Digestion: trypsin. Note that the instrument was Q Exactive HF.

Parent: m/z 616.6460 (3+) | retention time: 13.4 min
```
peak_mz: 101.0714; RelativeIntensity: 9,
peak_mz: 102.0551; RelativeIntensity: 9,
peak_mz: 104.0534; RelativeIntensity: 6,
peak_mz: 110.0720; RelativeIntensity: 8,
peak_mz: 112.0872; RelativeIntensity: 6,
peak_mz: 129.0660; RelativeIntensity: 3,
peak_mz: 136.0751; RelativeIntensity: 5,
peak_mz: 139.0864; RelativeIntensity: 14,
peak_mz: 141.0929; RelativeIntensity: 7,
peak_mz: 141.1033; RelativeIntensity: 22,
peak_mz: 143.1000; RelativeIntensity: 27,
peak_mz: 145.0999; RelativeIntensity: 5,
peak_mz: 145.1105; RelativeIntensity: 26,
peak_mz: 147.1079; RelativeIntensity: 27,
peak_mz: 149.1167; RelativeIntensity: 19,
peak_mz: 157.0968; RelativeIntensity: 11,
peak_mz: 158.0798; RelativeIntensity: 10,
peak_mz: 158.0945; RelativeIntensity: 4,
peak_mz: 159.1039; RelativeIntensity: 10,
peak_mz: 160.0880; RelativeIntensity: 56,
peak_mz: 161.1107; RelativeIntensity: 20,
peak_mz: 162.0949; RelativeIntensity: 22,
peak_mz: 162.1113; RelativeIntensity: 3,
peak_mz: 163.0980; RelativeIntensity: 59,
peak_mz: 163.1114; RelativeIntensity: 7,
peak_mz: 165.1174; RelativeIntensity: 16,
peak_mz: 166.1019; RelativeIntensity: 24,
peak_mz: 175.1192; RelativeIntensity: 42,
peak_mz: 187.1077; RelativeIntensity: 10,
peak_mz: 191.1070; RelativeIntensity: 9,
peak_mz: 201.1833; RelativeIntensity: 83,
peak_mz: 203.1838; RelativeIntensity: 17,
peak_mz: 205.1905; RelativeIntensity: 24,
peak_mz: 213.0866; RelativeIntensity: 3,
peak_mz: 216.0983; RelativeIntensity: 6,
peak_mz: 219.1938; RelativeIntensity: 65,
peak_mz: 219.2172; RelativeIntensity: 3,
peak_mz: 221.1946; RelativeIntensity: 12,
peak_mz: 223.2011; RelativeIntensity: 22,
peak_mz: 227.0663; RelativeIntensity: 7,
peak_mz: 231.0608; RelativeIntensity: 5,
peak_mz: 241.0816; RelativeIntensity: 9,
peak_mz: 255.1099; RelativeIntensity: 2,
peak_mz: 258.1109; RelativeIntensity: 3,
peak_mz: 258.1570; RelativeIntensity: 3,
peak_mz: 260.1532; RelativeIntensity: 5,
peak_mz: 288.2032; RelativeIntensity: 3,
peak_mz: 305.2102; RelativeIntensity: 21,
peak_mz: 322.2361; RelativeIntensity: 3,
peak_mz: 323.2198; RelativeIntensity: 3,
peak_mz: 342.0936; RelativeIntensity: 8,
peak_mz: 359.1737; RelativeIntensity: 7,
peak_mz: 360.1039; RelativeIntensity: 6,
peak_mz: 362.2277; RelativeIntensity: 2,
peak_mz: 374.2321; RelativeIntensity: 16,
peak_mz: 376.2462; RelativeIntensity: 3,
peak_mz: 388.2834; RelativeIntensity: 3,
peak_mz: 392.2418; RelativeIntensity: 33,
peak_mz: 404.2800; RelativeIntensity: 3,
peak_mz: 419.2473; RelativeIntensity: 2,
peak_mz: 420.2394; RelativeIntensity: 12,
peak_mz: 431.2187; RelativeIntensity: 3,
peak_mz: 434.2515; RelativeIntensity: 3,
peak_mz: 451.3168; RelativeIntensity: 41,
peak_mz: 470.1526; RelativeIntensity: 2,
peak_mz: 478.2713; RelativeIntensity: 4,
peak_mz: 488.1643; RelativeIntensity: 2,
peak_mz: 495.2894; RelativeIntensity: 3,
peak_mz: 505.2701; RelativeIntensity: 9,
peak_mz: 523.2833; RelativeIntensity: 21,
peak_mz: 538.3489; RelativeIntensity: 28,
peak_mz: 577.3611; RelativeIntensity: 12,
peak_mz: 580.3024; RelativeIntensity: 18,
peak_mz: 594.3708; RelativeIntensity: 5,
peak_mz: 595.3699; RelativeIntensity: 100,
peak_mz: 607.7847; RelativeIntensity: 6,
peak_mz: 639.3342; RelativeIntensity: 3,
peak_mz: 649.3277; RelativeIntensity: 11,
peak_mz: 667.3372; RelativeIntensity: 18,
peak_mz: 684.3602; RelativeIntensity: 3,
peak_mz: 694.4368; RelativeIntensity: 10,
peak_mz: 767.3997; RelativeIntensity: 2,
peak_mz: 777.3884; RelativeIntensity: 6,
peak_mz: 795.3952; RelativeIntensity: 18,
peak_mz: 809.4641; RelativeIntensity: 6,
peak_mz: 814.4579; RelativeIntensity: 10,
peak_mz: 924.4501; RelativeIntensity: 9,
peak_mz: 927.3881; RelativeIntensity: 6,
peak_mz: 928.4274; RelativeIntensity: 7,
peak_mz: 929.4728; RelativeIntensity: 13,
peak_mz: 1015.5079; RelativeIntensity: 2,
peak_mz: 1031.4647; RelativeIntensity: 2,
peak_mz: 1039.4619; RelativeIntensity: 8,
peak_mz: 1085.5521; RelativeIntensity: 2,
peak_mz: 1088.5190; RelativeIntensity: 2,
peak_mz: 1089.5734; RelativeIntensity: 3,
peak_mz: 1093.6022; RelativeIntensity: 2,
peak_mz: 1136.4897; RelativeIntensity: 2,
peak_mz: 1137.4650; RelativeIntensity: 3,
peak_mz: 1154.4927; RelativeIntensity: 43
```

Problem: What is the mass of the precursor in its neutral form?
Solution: A neutral mass of 1846.916 Da follows from (m/z − 1.00728) × 3.

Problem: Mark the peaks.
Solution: 595.3699 y3, 1154.4927 b8, 451.3168 y1, 392.2418 b1, 538.3489 y2, 305.2102 cleaved tag, 523.2833 b2, 795.3952 b5, 580.3024 b3, 667.3372 b4, 577.3611 y3-H2O, 649.3277 b4-H2O, 694.4368 y4, 505.2701 b2-H2O, 102.0551 Imm-E, 101.0714 Imm-Q, 342.0936 int(EDD-H2O), 1039.4619 b7, 104.0534 Imm-M, 809.4641 y5, 777.3884 b5-H2O, 360.1039 int(EDD), 1137.4650 b8-NH3, 495.2894 a2, 1136.4897 b8-H2O, 488.1643 int(QEDD), 767.3997 a5

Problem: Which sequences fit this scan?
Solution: [+304.2054]-SMGSQEDDVGSK[+304.2054]
Probability correct: 99%

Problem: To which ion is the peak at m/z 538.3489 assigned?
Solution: m/z 538.3489 is identified as y2, representing the last 2 residues (SK), charge 1+.

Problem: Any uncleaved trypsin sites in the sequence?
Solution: No.